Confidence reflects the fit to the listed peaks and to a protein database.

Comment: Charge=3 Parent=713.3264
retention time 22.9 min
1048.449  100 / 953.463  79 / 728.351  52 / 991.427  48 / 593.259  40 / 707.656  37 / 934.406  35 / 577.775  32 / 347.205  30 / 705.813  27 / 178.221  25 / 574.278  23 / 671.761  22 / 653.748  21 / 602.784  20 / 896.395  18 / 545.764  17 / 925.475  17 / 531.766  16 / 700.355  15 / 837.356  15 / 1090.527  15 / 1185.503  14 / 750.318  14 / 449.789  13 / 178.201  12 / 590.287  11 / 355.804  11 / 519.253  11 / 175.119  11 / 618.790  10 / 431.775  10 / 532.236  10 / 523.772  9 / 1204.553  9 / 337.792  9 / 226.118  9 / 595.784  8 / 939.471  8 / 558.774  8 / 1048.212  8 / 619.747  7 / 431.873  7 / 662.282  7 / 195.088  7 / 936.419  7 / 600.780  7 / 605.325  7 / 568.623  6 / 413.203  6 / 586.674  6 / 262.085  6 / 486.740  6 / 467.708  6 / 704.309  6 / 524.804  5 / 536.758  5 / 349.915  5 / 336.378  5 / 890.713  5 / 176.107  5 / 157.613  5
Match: TC[Carbamidomethyl]NRPVPQHGGPSC[Carbamidomethyl]AGDATR
Estimated confidence: 0.99
Modifications: carbamidomethylation on C2 and carbamidomethylation on C14; Molecular formula: C84H136N32O30S2; Calculated mass: 2136.9542 Da; Precursor error: +1.5 ppm; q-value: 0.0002; Observed mass: 2136.957 Da
Fragment assignments: 175.119 (y1), 195.088 (HG internal), 226.118 (PQ internal), 262.085 (b2), 347.205 (y3), 413.203 (b7²⁺), 467.708 (y9²⁺), 519.253 (y5), 532.236 (b4), 536.758 (b9-H2O²⁺), 545.764 (b9²⁺), 574.278 (b10²⁺), 590.287 (y6), 593.259 (y12²⁺), 602.784 (b11²⁺), 700.355 (a6), 705.813 (y14²⁺), 707.656 (precursor-NH3³⁺), 728.351 (b6), 750.318 (y7), 837.356 (y8), 896.395 (b17²⁺), 934.406 (y9), 936.419 (b8-NH3), 953.463 (b8), 991.427 (y10), 1048.449 (y11), 1090.527 (b9), 1185.503 (y12), 1204.553 (b11)

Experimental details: The sample originates from Macaca mulatta. Enzyme: trypsin. For these measurements the instrument was Orbitrap Fusion Lumos and fragmentation was done by HCD.